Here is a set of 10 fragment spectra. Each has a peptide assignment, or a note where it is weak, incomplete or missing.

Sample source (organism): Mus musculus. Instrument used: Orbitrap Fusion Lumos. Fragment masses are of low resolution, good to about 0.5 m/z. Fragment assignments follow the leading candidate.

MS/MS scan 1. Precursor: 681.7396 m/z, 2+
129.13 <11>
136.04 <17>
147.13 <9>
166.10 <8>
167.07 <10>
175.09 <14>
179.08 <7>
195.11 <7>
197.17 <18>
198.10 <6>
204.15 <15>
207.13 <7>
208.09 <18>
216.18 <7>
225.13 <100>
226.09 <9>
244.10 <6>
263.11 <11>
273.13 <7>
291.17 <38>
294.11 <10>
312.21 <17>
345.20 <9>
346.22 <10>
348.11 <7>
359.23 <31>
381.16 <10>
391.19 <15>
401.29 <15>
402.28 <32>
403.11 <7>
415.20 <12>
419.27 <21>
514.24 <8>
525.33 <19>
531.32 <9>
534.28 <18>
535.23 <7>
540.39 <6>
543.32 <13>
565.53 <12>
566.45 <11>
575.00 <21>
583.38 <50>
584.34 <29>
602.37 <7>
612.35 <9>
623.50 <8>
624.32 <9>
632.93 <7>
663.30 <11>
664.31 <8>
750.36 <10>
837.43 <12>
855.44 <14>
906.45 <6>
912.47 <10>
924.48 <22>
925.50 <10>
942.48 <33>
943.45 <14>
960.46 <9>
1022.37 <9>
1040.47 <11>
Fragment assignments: 175.09 y1; 359.23 y3; 543.32 y5; 225.13 b2; 312.21 b3; 244.10 y2-H2O; 525.33 y5-H2O; 612.35 y6-H3PO4; 1040.47 y10-H3PO4; 207.13 b2-H2O; 294.11 b3-H2O; 381.16 b4-H3PO4; 906.45 b9-H3PO4; 197.17 a2
Proposed sequence: SHSS[Phospho]SSS[Phospho]PSPSR [long shot]; else SHSSS[Phospho]SS[Phospho]PSPSR [long shot]; else SHSSSS[Phospho]S[Phospho]PSPSR [long shot]; else SHSS[Phospho]SSSPS[Phospho]PSR [long shot]
Localization is not certain.
Measured neutral mass: 1361.465 Da

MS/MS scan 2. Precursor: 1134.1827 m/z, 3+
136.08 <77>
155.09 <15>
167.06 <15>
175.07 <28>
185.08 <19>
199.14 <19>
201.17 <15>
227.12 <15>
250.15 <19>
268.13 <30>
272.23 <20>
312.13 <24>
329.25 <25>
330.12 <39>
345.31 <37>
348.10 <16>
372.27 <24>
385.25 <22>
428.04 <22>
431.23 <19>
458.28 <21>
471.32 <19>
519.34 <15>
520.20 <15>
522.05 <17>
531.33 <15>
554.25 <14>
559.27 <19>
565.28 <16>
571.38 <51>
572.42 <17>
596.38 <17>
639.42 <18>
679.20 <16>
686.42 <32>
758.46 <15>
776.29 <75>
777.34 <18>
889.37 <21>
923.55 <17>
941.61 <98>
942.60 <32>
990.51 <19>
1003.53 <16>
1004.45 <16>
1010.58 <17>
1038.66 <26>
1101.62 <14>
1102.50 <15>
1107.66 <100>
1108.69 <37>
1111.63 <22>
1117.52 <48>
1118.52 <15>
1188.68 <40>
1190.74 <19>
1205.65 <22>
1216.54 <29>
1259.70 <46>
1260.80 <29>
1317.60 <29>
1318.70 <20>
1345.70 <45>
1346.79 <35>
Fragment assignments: 175.07 y1; 345.31 y3; 458.28 y4; 571.38 y5; 686.42 y6; 941.61 y9; 471.32 y9^2; 1205.65 y11; 272.23 b2; 776.29 b7; 1003.53 b9; 1117.52 b11; 559.27 b11^2; 1216.54 b12; 1345.70 b13; 923.55 y9-H2O; 1010.58 y10-H3PO4; 1107.66 y11-H3PO4; 1190.74 y23-H2O^2; 1317.60 a13; 889.37 b8 or y17^2; 1101.62 p-H3PO4^3; 572.42 y5 iso1; 777.34 b7 iso1; 942.60 y9 iso1; 1108.69 y11-H3PO4 iso1; 1118.52 b11 iso1; 1346.79 b13 iso1
Proposed sequence: RDTSSNDINGGVEPT[Phospho]PSTVSTPS[Phospho]PSADLLGLR [toss-up]; else RDTSSNDINGGVEPTPSTVST[Phospho]PS[Phospho]PSADLLGLR [long shot]; else RDTSSNDINGGVEPTPS[Phospho]TVSTPS[Phospho]PSADLLGLR [long shot]; else RDTSSNDINGGVEPTPSTVS[Phospho]TPS[Phospho]PSADLLGLR [long shot]
Localization is not certain.
Measured neutral mass: 3399.526 Da

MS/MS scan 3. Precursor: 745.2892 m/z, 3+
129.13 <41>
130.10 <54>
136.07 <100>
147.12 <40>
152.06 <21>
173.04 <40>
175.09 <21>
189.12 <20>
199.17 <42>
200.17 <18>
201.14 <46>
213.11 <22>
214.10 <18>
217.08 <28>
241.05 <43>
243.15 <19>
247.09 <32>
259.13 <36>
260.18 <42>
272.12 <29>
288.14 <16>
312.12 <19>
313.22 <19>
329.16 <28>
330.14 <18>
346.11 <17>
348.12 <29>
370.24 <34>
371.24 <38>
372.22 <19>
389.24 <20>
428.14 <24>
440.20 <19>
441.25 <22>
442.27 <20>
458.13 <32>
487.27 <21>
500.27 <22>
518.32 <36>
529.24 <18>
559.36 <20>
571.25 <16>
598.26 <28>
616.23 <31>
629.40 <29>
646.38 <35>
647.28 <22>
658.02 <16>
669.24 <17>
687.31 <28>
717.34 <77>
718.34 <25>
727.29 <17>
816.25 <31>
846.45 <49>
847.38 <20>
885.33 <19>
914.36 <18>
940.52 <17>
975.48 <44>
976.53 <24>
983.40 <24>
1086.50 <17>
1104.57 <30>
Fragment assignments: 147.12 y1; 389.24 y3; 518.32 y4; 646.38 y5; 717.34 y6; 846.45 y7; 975.48 y8; 1104.57 y9; 201.14 b2; 288.14 b3; 129.13 y1-H2O; 243.15 y2-NH3; 500.27 y4-H2O; 1086.50 y9-H2O; 616.23 b7-H3PO4; 687.31 b8-H3PO4; 816.25 b9-H3PO4; 173.04 a2; 260.18 y2 or a3; 914.36 b9 or b17-H2O^2; 718.34 y6 iso1; 847.38 y7 iso1; 976.53 y8 iso1
Proposed sequence: AESSDS[Phospho]GAESEEEEAQEELK [toss-up]; else AESS[Phospho]DSGAESEEEEAQEELK [long shot]; else AES[Phospho]SDSGAESEEEEAQEELK [long shot]; else AESSDSGAES[Phospho]EEEEAQEELK [long shot]
Localization is not certain.
Measured neutral mass: 2232.846 Da

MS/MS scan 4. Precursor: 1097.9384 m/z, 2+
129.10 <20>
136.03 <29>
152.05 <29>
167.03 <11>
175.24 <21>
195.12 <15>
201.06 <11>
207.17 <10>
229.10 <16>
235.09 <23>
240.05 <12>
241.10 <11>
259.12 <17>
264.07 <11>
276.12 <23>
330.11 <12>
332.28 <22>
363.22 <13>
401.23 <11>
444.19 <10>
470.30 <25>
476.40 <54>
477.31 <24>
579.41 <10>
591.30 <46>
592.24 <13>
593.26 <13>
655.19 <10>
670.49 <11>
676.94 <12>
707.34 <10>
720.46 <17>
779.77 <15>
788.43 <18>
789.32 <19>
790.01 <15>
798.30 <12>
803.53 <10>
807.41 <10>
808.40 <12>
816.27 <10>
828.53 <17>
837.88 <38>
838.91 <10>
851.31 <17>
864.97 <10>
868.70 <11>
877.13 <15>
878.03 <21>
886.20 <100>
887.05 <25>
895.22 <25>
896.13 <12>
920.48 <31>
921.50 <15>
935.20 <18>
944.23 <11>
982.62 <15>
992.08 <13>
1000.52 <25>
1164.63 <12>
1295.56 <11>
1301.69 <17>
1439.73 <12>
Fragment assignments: 175.24 y1; 276.12 y2; 363.22 y3; 476.40 y4; 591.30 y5; 807.41 y7; 920.48 y8; 1164.63 y10; 1301.69 y11; 229.10 b2; 259.12 y2-NH3; 837.88 y14-H3PO4^2; 201.06 a2; 592.24 y5 iso1; 921.50 y8 iso1
Proposed sequence: VEPPHS[Phospho]S[Phospho]HEDLTDDLSTR [near certain]
Chemical formula: C84H133N25O40P2 | Measured neutral mass: 2193.862 Da

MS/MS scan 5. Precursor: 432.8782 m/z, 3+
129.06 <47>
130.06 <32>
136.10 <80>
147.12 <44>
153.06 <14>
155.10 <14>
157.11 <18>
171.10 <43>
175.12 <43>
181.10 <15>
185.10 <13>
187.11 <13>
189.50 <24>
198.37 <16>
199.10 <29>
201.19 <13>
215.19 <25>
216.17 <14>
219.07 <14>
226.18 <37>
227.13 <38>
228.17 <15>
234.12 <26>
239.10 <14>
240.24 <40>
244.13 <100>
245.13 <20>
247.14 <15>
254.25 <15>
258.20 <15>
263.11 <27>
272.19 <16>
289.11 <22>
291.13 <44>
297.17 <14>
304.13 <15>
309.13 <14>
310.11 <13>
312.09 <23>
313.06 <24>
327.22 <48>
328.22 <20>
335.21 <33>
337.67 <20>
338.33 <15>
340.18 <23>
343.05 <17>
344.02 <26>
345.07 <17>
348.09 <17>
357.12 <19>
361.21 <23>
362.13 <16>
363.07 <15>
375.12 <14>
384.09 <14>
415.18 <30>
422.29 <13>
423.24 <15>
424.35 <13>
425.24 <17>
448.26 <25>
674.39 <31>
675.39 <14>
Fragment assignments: 147.12 y1; 234.12 y2; 335.21 y3; 448.26 y4; 674.39 y6; 337.67 y6^2; 244.13 b2; 227.13 b2-NH3; 327.22 b3-H2O; 263.11 b5-H3PO4^2; 129.06 y1-H2O or a1; 425.24 b7^2 or b4-NH3; 675.39 y6 iso1
Proposed sequence: RSTPT[Phospho]PELTSK [very likely]; else RST[Phospho]PTPELTSK [long shot]
Localization is not certain.
Chemical formula: C51H90N15O22P | Measured neutral mass: 1295.613 Da

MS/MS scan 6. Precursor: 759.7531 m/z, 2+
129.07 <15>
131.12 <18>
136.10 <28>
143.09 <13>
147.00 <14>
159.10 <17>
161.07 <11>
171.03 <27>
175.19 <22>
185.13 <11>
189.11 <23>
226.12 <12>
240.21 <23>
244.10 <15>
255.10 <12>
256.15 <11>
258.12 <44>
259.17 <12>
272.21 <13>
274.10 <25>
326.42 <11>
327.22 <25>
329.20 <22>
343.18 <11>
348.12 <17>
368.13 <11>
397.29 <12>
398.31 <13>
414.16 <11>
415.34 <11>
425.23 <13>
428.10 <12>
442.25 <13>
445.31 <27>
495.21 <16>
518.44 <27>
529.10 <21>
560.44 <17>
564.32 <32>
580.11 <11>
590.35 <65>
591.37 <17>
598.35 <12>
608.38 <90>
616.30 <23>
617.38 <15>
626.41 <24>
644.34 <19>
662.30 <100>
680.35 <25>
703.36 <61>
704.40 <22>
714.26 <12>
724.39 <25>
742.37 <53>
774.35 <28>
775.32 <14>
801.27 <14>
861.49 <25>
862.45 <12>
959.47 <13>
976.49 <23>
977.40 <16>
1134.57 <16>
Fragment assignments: none
Proposed sequence: no confident match
Measured neutral mass: 1517.492 Da

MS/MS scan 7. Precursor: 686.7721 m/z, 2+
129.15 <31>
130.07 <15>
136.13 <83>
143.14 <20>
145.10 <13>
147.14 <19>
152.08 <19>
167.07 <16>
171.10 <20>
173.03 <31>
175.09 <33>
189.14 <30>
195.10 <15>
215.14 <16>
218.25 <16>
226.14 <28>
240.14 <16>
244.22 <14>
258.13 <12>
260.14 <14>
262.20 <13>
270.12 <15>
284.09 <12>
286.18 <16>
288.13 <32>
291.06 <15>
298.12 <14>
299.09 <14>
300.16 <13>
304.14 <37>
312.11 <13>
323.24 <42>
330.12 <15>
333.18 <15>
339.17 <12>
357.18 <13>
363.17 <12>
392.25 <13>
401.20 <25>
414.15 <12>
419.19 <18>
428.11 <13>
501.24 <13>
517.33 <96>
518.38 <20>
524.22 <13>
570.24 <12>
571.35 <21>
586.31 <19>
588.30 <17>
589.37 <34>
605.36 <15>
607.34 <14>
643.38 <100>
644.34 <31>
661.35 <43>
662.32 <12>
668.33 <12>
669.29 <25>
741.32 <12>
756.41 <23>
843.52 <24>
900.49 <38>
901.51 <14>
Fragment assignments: 175.09 y1; 262.20 y2; 333.18 y3; 517.33 y5; 741.32 y7; 173.03 b2; 288.13 b3; 586.31 y6-H3PO4; 643.38 y7-H3PO4; 756.41 y8-H3PO4; 843.52 y9-H3PO4; 900.49 y10-H3PO4; 270.12 b3-H2O; 357.18 b4-H2O; 414.15 b5-H2O; 501.24 b6-H2O; 145.10 a2; 260.14 a3; 518.38 y5 iso1; 644.34 y7-H3PO4 iso1; 901.51 y10-H3PO4 iso1
Proposed sequence: DGDSGSLGS[Phospho]PSASR [very likely]
Chemical formula: C49H82N17O27P | Measured neutral mass: 1371.530 Da

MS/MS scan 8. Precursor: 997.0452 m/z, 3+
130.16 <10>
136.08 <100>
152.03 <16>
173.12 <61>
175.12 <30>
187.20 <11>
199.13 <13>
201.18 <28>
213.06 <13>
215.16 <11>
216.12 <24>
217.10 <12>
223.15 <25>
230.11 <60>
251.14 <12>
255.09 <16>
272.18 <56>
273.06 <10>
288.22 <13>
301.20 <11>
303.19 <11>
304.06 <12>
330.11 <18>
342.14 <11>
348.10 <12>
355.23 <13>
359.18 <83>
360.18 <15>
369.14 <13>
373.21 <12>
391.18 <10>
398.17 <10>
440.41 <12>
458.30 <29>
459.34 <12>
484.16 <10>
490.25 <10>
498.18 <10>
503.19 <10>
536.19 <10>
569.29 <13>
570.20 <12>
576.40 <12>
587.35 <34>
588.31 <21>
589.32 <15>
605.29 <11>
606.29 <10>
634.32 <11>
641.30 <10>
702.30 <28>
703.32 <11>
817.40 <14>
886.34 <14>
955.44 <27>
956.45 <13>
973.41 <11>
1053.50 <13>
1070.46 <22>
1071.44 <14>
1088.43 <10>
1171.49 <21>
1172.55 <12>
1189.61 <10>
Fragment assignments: 175.12 y1; 272.18 y2; 359.18 y3; 458.30 y4; 230.11 y4^2; 587.35 y5; 702.30 y6; 817.40 y7; 1071.44 y9; 536.19 y9^2; 201.18 b2; 288.22 b3; 503.19 b5; 569.29 y5-H2O; 886.34 y8-H3PO4; 973.41 y9-H3PO4; 1088.43 y10-H3PO4; 1189.61 y11-H3PO4; 173.12 a2; 136.08 immonium Y; 360.18 y3 iso1; 459.34 y4 iso1; 703.32 y6 iso1
Proposed sequence: SISQSSTDSYSSAAS[Phospho]YTDSS[Phospho]DDEVSPR [long shot]; else SISQSSTDSYS[Phospho]SAASYTDSS[Phospho]DDEVSPR [long shot]; else SISQSSTDSYSS[Phospho]AASYTDSS[Phospho]DDEVSPR [long shot]; else SISQSS[Phospho]TDSYSSAASYTDSS[Phospho]DDEVSPR [long shot]
Localization is not certain.
Measured neutral mass: 2988.114 Da

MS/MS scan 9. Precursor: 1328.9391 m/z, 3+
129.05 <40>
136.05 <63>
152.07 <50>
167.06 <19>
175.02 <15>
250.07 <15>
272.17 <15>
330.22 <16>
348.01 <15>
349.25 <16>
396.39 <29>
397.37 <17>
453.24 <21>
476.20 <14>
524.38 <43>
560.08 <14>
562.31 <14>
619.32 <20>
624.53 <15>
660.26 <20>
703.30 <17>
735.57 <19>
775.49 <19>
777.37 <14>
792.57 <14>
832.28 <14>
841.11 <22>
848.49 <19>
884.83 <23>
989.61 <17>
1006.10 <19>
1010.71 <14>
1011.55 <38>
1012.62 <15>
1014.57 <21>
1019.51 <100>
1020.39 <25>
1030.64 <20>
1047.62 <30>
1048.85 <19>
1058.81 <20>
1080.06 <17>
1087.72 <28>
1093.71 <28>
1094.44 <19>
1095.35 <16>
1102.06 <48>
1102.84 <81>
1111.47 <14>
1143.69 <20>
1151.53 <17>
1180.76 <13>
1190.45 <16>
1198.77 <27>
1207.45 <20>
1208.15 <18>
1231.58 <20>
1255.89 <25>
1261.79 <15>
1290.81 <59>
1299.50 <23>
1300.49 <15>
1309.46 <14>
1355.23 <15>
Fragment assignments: 175.02 y1; 272.17 y2; 624.53 y5; 792.57 y7; 1047.62 y10; 524.38 y10^2; 560.08 y11^2; 1231.58 y12; 841.11 y16^2; 1019.51 y20^2; 1102.84 y21^2; 1151.53 y22^2; 775.49 y7-NH3; 1093.71 y21-H2O^2; 1198.77 y23-H2O^2; 1290.81 y25-H3PO4^2; 167.06 b2-H2O; 396.39 b4-H3PO4; 660.26 b6-H3PO4; 476.20 b4-H2O or y9^2; 735.57 y14^2 or y21^3; 1207.45 y24-H3PO4^2 or y23^2
Proposed sequence: IAKT[Phospho]PS[Phospho]PPEEPS[Phospho]PLPS[Phospho]PTASPNHTLAPASPAPVRPR [toss-up]; else IAKT[Phospho]PS[Phospho]PPEEPS[Phospho]PLPSPTAS[Phospho]PNHTLAPASPAPVRPR [long shot]; else IAKT[Phospho]PS[Phospho]PPEEPS[Phospho]PLPSPT[Phospho]ASPNHTLAPASPAPVRPR [long shot]
Localization is not certain.
Measured neutral mass: 3983.795 Da

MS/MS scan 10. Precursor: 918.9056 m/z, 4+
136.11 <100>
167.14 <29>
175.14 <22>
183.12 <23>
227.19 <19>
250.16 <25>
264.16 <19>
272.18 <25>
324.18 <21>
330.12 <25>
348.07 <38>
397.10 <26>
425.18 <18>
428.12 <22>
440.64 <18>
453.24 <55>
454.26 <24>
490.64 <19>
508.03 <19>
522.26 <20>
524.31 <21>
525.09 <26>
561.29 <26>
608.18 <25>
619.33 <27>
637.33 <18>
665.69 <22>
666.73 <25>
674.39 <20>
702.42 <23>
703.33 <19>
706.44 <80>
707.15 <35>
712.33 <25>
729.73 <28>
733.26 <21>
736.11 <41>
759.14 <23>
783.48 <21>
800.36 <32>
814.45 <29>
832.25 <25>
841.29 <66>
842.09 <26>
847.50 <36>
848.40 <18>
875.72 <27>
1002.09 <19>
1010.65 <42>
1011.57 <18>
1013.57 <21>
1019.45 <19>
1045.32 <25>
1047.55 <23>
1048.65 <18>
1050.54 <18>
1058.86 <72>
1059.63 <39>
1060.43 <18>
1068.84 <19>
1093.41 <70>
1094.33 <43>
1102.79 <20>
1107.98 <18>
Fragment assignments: 175.14 y1; 272.18 y2; 264.16 y4^2; 1047.55 y10; 524.31 y10^2; 841.29 y16^2; 561.29 y16^3; 1010.65 y19^2; 1058.86 y20^2; 706.44 y20^3; 1045.32 b18^2; 875.72 y17-H3PO4^2; 348.07 b3-H3PO4; 525.09 b4-H2O; 800.36 b7-H3PO4; 428.12 y3 or b3-H2O; 1093.41 b19-H2O^2 or y21-H3PO4^2; 1048.65 y10 iso1
Proposed sequence: T[Phospho]PS[Phospho]PPEEPSPLPS[Phospho]PTAS[Phospho]PNHTLAPASPAPVRPR [long shot]; else T[Phospho]PS[Phospho]PPEEPS[Phospho]PLPSPTAS[Phospho]PNHTLAPASPAPVRPR [long shot]; else TPS[Phospho]PPEEPS[Phospho]PLPS[Phospho]PTAS[Phospho]PNHTLAPASPAPVRPR [long shot]; else T[Phospho]PSPPEEPS[Phospho]PLPS[Phospho]PTAS[Phospho]PNHTLAPASPAPVRPR [long shot]
Localization is not certain.
Measured neutral mass: 3671.593 Da